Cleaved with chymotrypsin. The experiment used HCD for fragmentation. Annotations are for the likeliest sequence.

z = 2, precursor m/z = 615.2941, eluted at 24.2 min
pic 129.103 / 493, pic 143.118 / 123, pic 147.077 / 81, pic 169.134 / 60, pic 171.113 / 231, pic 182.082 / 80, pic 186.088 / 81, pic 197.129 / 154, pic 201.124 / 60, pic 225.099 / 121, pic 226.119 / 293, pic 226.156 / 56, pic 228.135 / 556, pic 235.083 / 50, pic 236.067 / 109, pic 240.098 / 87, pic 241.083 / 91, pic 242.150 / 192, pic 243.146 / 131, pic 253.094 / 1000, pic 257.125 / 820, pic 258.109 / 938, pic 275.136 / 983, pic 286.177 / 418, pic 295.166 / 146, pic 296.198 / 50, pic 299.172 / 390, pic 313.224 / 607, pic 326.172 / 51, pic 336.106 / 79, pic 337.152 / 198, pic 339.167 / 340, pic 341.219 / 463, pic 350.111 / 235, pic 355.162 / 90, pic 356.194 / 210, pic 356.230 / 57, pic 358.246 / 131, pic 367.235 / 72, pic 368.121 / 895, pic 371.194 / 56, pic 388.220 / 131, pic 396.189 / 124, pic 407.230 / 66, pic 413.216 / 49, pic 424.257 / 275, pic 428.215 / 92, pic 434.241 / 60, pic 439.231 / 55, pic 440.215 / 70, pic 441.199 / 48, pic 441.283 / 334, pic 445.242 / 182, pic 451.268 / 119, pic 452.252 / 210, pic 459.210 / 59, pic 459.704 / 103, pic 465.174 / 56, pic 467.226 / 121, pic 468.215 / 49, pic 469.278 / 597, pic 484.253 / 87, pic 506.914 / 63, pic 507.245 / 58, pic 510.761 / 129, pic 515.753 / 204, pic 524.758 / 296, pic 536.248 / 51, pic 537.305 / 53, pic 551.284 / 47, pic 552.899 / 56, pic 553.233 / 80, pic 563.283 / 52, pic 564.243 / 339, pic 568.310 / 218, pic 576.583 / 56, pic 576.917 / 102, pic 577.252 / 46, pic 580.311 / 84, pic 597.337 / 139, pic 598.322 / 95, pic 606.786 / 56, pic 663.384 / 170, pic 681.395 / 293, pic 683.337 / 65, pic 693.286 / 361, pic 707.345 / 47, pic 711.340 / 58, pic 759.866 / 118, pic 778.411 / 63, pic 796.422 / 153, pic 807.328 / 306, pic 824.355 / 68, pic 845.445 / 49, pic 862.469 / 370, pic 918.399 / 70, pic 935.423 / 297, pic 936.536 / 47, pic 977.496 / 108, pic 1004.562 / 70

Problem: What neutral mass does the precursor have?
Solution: Result 1228.574 Da; calc: (m/z − 1.00728) × 2.

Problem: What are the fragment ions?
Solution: [(182.082, "y1+"), (295.166, "y2+"), (537.305, "y4+"), (862.469, "y7+"), (977.496, "y8+"), (253.094, "b2+"), (368.121, "b3+"), (465.174, "b4+"), (564.243, "b5+"), (693.286, "b6+"), (807.328, "b7+"), (935.423, "b8+"), (468.215, "b8++"), (524.758, "b9++"), (845.445, "y7-NH3+"), (235.083, "b2-H2O+"), (350.111, "b3-H2O+"), (918.399, "b8-NH3+"), (459.210, "b8-H2O++"), (459.704, "b8-NH3++"), (515.753, "b9-H2O++"), (225.099, "a2+"), (536.248, "a5+"), (606.786, "precursor-NH3++"), (326.172, "PVE internal"), (356.230, "NKI internal"), (440.215, "PVEN internal"), (441.199, "DPVE internal"), (568.310, "PVENK internal"), (681.395, "PVENKI internal")]

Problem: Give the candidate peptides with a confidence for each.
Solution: DHDPVENKIY
Confidence: 99%
Close rivals: none in contention

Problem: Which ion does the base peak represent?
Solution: The ion observed at m/z 253.094 is b2+. It represents the first 2 residues (DH), charge 1+.

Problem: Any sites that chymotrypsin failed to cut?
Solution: No missed sites.

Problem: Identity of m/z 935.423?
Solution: For m/z 935.423, the assignment is b8+: the first 8 residues (DHDPVENK), charge 1+.

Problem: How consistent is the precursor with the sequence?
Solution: Expected m/z 615.2935; deviation +1.0 ppm.